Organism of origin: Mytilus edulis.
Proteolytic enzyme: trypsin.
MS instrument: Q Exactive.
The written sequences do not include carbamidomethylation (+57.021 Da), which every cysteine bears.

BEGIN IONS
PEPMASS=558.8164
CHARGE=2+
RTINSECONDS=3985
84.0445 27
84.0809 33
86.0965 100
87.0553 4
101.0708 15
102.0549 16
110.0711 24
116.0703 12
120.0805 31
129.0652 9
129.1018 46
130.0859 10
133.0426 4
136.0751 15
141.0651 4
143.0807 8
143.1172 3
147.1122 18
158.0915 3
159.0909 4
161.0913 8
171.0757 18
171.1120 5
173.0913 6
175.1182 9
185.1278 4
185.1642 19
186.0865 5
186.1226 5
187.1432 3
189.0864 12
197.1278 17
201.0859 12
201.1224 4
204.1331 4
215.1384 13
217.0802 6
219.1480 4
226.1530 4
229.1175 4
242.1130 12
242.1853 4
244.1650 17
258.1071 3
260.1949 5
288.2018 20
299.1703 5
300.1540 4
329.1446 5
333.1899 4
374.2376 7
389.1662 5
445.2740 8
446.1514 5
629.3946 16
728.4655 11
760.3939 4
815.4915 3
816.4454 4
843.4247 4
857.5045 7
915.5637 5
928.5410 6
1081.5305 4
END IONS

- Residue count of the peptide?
  A total of 11 residues.

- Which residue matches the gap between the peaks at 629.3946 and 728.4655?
  Spacing 99.0709 -> valine (V), residue mass 99.0684.

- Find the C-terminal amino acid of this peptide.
  Residue: lysine (K).

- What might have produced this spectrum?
  STAEVALANLK
Estimated confidence: almost certain
Other candidates: none

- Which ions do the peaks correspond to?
  84.04 imm. E-H2O, 84.08 imm. K-NH3, 86.10 imm. L/I, 87.06 imm. N, 102.05 imm. E, 129.10 y1-H2O+, 130.09 y1-NH3+, 147.11 y1+, 161.09 a2+, 171.08 b2-H2O+, 189.09 b2+, 242.11 b3-H2O+, 242.19 y2-H2O+, 260.19 y2+, 299.17 internal-LAN, 300.15 internal-AEV, 374.24 y3+, 389.17 b4+, 445.27 y4+, 629.39 y6+, 728.47 y7+, 857.50 y8+, 928.54 y9+

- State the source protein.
  BICD (MEDL_60630, A0A8S3V3Q7), residues 665 to 675.

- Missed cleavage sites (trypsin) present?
  The peptide contains none.